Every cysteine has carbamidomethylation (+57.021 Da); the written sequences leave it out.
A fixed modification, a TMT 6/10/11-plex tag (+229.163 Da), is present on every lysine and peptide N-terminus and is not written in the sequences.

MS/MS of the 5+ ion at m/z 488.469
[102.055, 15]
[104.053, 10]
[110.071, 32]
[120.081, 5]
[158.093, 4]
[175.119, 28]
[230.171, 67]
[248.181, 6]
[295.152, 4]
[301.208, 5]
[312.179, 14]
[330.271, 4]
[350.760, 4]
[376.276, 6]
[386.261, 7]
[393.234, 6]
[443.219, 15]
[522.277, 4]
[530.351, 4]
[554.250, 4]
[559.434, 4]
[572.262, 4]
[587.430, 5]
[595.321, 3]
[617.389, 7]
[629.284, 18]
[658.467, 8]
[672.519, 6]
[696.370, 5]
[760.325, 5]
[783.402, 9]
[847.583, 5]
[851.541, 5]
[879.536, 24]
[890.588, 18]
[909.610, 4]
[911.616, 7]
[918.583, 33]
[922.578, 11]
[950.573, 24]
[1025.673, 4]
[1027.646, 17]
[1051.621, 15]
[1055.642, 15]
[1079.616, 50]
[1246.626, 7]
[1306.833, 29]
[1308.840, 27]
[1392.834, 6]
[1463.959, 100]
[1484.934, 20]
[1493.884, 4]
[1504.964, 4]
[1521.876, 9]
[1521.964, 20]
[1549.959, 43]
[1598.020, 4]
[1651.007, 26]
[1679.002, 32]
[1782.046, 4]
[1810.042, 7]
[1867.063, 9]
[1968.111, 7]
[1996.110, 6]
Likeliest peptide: YEKAEIKEMGEMHR
Certainty: high
Modifications: only the fixed ones
Chemical formula: C98[13C]12H179N24[15N]3O30S2
Cleavages seen: 13 of 13
Protein: Epithelial cell adhesion molecule (EPCAM, P16422)
Protein's organism: Homo sapiens
Precursor neutral mass: 2437.309 Da
Residues whose order the peaks leave open: none
Explained peaks:
y1: 175.12
y2: 312.18
y3: 443.22
y4: 572.26
y5: 629.28
y6: 760.33
y8: 1246.63
b1: 393.23
b2: 522.28
b3: 879.54
b4: 950.57
b5: 1079.62
b7: 1549.96
b8: 1679.00
b9: 1810.04
b10: 1867.06
b11: 1996.11
y1-17: 158.09
y2-17: 295.15
y4-18: 554.25
a3: 851.54
a4: 922.58
a5: 1051.62
a7: 1521.96
a8: 1651.01
a9: 1782.05
a11: 1968.11
E immonium: 102.06
M immonium: 104.05
H immonium: 110.07
tag ion: 230.17

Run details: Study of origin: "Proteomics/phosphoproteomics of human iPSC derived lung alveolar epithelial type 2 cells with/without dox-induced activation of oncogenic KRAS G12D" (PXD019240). The sample was sourced from Homo sapiens. Sample conditions: strain: iPSC line with NKX2-1 GFP and SFTPC tdTomato reporters; material: iPSC-derived alveolar epithelial type 2 cells; genotype: doxycycline-inducible KRAS G12D in AAVS1; extract: whole proteome; tmt mix: doxycycline vs vehicle. Cleaved with trypsin. Measurements were performed with Q Exactive HF-X as the instrument. Peaks come from MaxQuant's processed lists, in which most multiply charged fragments are given as 1+.